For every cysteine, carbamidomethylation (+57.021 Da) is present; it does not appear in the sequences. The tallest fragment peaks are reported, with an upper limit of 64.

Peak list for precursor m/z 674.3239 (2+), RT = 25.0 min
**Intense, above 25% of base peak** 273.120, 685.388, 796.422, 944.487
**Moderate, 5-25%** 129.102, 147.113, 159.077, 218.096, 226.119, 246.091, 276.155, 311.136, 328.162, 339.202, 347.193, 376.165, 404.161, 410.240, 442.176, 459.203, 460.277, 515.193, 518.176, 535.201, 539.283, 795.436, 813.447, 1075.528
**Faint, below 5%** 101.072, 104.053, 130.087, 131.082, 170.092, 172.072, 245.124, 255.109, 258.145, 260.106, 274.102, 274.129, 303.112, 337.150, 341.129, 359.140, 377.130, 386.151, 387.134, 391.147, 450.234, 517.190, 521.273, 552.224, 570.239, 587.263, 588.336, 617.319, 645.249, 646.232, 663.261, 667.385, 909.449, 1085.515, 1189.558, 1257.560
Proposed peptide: TGNMMQPQLAEK (confidence 99%)
Modifications: none; Mass error: +0.7 ppm; Share of listed intensity explained: 83%; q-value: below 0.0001; Stretches of unproven order: T1-G2
Assignments:
- 101.072: Imm-Q
- 104.053: Imm-M
- 129.102: y1-H2O
- 130.087: y1-NH3
- 131.082: a2
- 147.113: y1
- 159.077: b2
- 172.072: internal GN
- 218.096: internal NM-CO
- 226.119: internal QP
- 245.124: a3
- 246.091: internal NM
- 255.109: b3-H2O
- 258.145: y2-H2O
- 260.106: internal MQ
- 273.120: b3
- 276.155: y2
- 303.112: internal GNM
- 339.202: internal PQL
- 347.193: y3
- 376.165: a4
- 377.130: internal NMM
- 386.151: b4-H2O
- 387.134: b4-NH3
- 391.147: internal MMQ
- 404.161: b4
- 410.240: internal PQLA
- 460.277: y4
- 517.190: b5-H2O
- 518.176: b5-NH3
- 535.201: b5
- 539.283: internal PQLAE
- 588.336: y5
- 645.249: b6-H2O
- 646.232: b6-NH3
- 663.261: b6
- 667.385: y6-H2O
- 685.388: y6
- 795.436: y7-H2O
- 796.422: y7-NH3
- 813.447: y7
- 944.487: y8
- 1075.528: y9

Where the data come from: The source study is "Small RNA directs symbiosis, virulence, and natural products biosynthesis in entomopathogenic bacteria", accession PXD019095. Species: Photorhabdus laumondii. The protease here was trypsin. Mass spectrometer: Q Exactive.